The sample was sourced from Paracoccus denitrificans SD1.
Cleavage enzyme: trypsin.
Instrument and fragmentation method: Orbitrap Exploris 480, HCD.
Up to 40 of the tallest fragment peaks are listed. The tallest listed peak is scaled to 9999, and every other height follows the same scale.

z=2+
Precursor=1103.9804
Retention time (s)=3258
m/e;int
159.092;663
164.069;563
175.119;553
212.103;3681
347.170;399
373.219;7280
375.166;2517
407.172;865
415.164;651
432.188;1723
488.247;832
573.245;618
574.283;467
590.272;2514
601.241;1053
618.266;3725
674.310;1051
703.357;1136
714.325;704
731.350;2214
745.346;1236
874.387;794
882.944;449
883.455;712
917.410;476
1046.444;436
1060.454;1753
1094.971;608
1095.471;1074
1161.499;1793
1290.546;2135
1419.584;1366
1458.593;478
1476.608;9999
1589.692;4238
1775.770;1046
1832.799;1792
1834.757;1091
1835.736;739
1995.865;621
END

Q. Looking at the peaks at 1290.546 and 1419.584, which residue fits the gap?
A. Gap of 129.038 observed, consistent with residue mass 129.043 for glutamate (E).

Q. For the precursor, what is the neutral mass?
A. That works out to 2205.946 Da: (m/z − 1.00728) × 2.

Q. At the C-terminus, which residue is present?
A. R (arginine).

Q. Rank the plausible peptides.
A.
  PNYGWIGEETGEEAGEDPTR [almost certain, 99%]

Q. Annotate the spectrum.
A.
159.092: W immonium
175.119: y1
212.103: b2
347.170: a3
373.219: y3
375.166: b3
407.172: int YGW
415.164: b4-NH3
432.188: b4
488.247: y4
590.272: a5
601.241: b5-NH3
618.266: b5
674.310: y6
703.357: a6
714.325: b6-NH3
731.350: b6
745.346: y7
874.387: y8
917.410: b8
1060.454: y10
1094.971: p-H2O 2+
1095.471: p-NH3 2+
1161.499: y11
1290.546: y12
1419.584: y13
1458.593: y14-H2O
1476.608: y14
1589.692: y15
1775.770: y16
1832.799: y17
1995.865: y18

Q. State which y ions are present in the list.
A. y1, y3, y4, y6, y7, y8, y10, y11, y12, y13, y14, y15, y16, y17 and y18.